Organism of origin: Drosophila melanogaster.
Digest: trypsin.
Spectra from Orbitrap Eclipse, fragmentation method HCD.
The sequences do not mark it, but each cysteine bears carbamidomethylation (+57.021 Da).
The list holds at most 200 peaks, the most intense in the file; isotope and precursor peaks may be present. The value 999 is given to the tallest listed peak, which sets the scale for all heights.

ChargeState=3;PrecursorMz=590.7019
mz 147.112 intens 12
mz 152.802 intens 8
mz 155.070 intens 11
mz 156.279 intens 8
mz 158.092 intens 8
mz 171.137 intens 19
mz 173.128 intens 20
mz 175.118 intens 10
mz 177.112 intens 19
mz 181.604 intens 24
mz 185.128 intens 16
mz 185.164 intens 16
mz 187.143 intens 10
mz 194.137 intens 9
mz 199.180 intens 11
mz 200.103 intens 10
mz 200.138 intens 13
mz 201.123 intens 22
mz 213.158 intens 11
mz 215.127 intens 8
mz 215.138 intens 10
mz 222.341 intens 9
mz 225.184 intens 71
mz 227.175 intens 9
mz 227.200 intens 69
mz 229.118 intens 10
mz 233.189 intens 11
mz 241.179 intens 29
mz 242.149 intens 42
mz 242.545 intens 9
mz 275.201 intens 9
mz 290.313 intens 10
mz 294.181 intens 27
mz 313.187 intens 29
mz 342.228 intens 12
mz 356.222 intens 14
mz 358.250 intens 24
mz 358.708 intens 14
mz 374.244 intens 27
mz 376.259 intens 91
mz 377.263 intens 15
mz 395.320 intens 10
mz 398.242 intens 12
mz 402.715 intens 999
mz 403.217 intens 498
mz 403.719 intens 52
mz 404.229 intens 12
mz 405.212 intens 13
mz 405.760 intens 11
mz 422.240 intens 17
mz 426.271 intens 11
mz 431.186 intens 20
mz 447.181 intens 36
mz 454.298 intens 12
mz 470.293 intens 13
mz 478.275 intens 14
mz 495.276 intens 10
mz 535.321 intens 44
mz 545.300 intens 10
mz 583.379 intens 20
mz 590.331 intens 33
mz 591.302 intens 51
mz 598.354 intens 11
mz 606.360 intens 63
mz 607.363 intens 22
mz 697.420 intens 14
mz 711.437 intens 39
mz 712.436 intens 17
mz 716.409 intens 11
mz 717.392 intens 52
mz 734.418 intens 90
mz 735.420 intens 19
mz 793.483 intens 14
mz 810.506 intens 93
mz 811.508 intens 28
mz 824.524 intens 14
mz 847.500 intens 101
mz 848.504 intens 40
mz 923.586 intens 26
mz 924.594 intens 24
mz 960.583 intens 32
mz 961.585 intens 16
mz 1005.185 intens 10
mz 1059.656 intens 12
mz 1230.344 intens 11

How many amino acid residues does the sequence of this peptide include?
The peptide is 15 residues long.

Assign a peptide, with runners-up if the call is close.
{"IKEVLQVLLQALQFK": 0.99}

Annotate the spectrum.
y1 147.112 | b3-H2O 2+ 177.112 | y2 294.181 | internal LQA 313.187 | b6 2+ 356.222 | y3-H2O 404.229 | y3-NH3 405.212 | b7 2+ 405.760 | y3 422.240 | internal LLQA 426.271 | internal LQVL 454.298 | b4 470.293 | y4 535.321 | b5 583.379 | y5 606.360 | y5 M+1 607.363 | b6 711.437 | b6 M+1 712.436 | y6-NH3 717.392 | y6 734.418 | y6 M+1 735.420 | b7-NH3 793.483 | b7 810.506 | b7 M+1 811.508 | y7 847.500 | y7 M+1 848.504 | b8 923.586 | b8 M+1 924.594 | y8 960.583 | y8 M+1 961.585 | y9 1059.656

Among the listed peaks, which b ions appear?
b4, b5, b6, b7 and b8.

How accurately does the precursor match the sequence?
Taking 590.7011 as the calculated m/z, the error equals +1.3 ppm.

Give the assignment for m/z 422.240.
The peak at m/z 422.240 is assigned to y3, which represents the last 3 residues (QFK), charge 1+.

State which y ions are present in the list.
y1, y2, y3, y4, y5, y6, y7, y8 and y9.